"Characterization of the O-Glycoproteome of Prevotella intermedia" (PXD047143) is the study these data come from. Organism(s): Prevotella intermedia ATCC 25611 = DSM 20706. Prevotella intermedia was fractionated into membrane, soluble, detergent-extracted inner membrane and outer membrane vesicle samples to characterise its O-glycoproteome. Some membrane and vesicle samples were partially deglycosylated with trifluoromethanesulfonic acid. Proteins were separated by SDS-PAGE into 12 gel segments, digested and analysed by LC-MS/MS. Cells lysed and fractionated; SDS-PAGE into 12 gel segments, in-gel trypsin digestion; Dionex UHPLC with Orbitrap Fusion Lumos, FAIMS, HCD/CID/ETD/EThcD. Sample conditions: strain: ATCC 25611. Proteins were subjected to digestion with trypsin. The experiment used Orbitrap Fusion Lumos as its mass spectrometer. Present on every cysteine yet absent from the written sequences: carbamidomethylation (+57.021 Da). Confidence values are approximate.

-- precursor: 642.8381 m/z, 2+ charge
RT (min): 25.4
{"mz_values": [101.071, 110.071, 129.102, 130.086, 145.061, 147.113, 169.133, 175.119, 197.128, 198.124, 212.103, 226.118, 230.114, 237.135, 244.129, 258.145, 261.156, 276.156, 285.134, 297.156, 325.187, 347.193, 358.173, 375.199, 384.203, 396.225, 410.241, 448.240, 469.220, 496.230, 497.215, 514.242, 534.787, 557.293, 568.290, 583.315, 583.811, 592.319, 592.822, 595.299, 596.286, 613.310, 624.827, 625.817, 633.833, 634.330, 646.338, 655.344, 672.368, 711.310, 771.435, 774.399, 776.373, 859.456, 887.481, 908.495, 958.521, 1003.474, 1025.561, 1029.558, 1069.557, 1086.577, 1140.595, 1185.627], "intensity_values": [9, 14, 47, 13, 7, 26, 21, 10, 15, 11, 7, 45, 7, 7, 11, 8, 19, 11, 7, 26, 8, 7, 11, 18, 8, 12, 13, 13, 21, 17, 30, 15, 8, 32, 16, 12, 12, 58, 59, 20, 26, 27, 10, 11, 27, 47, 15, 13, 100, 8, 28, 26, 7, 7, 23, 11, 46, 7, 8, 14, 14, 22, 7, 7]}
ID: QTFHVPTVNNK
Estimated confidence: confident
Monoisotopic mass: 1283.6622 Da
Error: -0.5 ppm
Matched intensity: 49%
Backbone bonds with an ion: 7 of 10
Observed mass: 1283.662 Da
Order not fixed by the main ion series: Q1-T2, P6-V8
What each peak is:
ion	m/z
y6	672.368
y1-H2O	129.102
prec-NH3 2+	634.330
b4-NH3	497.215
y7	771.435
prec-H2O 2+	633.833
b5	613.310
y1	147.113
b5-NH3	596.286
int VP-CO	169.133
b5-H2O	595.299
y2	261.156
y3	375.199
b4-H2O	496.230
int VP	197.128
b4	514.242
immonium H	110.071
y6-NH3	655.344
y1-NH3	130.086
y2-NH3	244.129
y8	908.495
y3-NH3	358.173
a1	101.071
int FHV	384.203
b2	230.114
b2-H2O	212.103
int FH	285.134
int HV	237.135